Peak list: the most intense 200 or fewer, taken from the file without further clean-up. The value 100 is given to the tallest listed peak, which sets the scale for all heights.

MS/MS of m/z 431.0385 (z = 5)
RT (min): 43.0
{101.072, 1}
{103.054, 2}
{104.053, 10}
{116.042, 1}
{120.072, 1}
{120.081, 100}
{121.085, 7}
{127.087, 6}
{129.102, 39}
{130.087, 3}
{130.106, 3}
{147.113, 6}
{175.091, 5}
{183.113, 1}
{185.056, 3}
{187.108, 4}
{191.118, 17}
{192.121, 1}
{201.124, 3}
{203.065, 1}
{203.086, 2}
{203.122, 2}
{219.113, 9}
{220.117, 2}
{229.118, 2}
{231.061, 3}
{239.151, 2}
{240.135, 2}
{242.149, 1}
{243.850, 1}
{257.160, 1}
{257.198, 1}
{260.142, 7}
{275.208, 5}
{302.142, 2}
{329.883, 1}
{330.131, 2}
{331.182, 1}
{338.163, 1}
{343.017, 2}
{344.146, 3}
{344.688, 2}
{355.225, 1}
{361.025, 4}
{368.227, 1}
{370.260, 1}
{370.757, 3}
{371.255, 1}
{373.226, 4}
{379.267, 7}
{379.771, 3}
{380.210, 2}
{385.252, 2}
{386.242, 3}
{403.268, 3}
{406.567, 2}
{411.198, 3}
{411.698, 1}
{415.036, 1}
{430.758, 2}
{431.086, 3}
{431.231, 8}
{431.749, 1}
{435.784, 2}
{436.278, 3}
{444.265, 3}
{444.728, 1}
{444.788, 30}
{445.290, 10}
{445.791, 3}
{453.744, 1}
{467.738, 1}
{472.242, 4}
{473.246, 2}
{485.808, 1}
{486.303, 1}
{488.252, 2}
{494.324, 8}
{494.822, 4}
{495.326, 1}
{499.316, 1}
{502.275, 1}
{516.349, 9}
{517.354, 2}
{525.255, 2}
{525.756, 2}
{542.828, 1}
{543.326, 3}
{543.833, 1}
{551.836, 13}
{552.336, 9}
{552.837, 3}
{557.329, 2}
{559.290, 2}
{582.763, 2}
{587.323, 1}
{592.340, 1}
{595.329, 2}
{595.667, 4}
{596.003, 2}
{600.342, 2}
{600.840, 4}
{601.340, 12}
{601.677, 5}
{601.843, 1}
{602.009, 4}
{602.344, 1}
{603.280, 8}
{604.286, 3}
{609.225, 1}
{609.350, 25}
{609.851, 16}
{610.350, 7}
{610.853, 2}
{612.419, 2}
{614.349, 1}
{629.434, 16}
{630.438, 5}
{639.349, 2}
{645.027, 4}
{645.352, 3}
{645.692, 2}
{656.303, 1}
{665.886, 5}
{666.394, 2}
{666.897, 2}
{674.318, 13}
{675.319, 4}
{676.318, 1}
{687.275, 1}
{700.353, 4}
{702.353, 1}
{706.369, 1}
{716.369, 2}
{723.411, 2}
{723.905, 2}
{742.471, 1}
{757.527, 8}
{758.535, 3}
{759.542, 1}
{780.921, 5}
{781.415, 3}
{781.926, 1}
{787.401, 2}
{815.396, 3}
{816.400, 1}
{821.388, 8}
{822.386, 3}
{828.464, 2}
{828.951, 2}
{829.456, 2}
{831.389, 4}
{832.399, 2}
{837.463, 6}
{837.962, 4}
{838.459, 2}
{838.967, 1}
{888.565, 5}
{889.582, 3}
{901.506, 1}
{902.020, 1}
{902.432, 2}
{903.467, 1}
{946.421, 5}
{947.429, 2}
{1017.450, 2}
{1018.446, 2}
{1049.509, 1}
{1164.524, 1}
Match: FAMKLDDLDDVMKILQKK, 99%
Chemical formula: C96H163N23O28S2; Calculated mass: 2150.1479 Da; Backbone bonds with an ion: 16 of 17; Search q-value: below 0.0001; Taxon: Akkermansia muciniphila
Peaks accounted for: 101.072 [imm Q], 104.053 [imm M], 120.081 [imm F], 121.085 [imm F 13C], 129.102 [y1-H2O], 130.087 [y1-NH3], 130.106 [y1-H2O 13C], 147.113 [y1], 175.091 [int. AM-CO], 191.118 [a2], 192.121 [a2 13C], 201.124 [int. LD-CO], 203.065 [int. DD-CO], 203.086 [int. AM], 219.113 [b2], 220.117 [b2 13C], 229.118 [int. LD], 231.061 [int. DD], 242.149 [int. LQ], 257.160 [int. QK], 257.198 [y2-H2O], 260.142 [int. MK], 275.208 [y2], 329.883 [y8 3+], 330.131 [int. DDV], 331.182 [int. AMK], 344.146 [int. LDD], 368.227 [y9 3+], 370.757 [y6-NH3 2+], 371.255 [y6-NH3 2+ 13C], 373.226 [int. MKL], 379.267 [y6 2+], 379.771 [y6 2+ 13C], 386.242 [y3-NH3], 403.268 [y3], 406.567 [y10 3+], 411.198 [b7 2+], 411.698 [b7 2+ 13C], 436.278 [y7-NH3 2+], 444.265 [y11 3+], 444.788 [y7 2+], 445.290 [y7 2+ 13C], 445.791 [y7 2+ 13C2], 467.738 [b8 2+], 472.242 [int. KLDD], 473.246 [int. KLDD 13C], 485.808 [y8-NH3 2+], 488.252 [int. MKLD], 494.324 [y8 2+], 494.822 [y8 2+ 13C], 495.326 [y8 2+ 13C2], 499.316 [y4-NH3], 516.349 [y4], 517.354 [y4 13C], 525.255 [b9 2+], 525.756 [b9 2+ 13C], 542.828 [y9-H2O 2+], 543.326 [y9-NH3 2+], 543.833 [y9-NH3 2+ 13C], 551.836 [y9 2+], 552.336 [y9 2+ 13C], 552.837 [y9 2+ 13C2], 582.763 [b10 2+], 600.342 [y10-H2O 2+], 600.840 [y10-NH3 2+], 601.340 [y15 3+], 601.677 [y15 3+ 13C], 602.009 [y15 3+ 13C2], 602.344 [y15 3+ 13C3], 609.350 [y10 2+], 609.851 [y10 2+ 13C], 610.350 [y10 2+ 13C2], 610.853 [y10 2+ 13C3], 629.434 [y5], 630.438 [y5 13C], 645.027 [y16 3+], 665.886 [y11 2+], 706.369 [b6], 723.411 [y12 2+], 757.527 [y6], 758.535 [y6 13C], 759.542 [y6 13C2], 780.921 [y13 2+], 821.388 [b7], 822.386 [b7 13C], 828.464 [y14-H2O 2+], 828.951 [y14-NH3 2+], 829.456 [y14-NH3 2+ 13C], 837.463 [y14 2+], 837.962 [y14 2+ 13C], 838.459 [y14 2+ 13C2], 838.967 [y14 2+ 13C3], 888.565 [y7], 901.506 [y15 2+], 1049.509 [b9], 1164.524 [b10]

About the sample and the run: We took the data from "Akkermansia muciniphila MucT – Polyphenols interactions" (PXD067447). Material from Akkermansia muciniphila ATCC BAA-835 was analysed. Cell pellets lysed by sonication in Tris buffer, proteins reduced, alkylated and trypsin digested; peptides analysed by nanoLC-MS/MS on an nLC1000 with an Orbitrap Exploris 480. Experimental condition: strain: MucT (ATCC BAA-835); material: cells; medium: basal medium; treatment: vehicle control; time: 12 h. Proteolytic enzyme: trypsin. The spectra come from Orbitrap Exploris 480, and fragmentation was by HCD.